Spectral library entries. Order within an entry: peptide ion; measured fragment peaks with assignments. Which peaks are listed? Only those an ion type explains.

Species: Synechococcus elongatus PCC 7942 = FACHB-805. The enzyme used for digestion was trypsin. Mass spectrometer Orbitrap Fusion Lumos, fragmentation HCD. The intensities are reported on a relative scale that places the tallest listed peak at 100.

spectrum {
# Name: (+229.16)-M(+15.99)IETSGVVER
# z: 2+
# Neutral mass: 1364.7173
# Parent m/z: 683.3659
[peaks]
112.0871=1.7 (R-NH3 immonium)
158.0926=1.7 (y1-NH3+)
175.1192=16.3 (y1+)
230.1706=10.9 (cleaved tag)
287.1354=2.6 (y2-NH3+)
377.2062=2.3 (b1+)
386.2035=1.8 (y3-NH3+)
426.2921=1.4 (b2-CH4SO+)
555.3350=2.5 (b3-CH4SO+)
559.3205=1.9 (y5+)
646.3531=3.1 (y6+)
651.3676=100.0 (parent-CH4SO++)
656.3827=1.2 (b4-CH4SO+)
747.4003=3.3 (y7+)
800.4357=4.2 (b6-CH4SO+)
864.4344=2.4 (b6+)
876.4433=3.2 (y8+)
899.5045=4.4 (b7-CH4SO+)
963.5026=1.6 (b7+)
989.5264=4.6 (y9+)
998.5732=1.9 (b8-CH4SO+)
1127.6119=2.1 (b9-CH4SO+)
}
Reliability: very high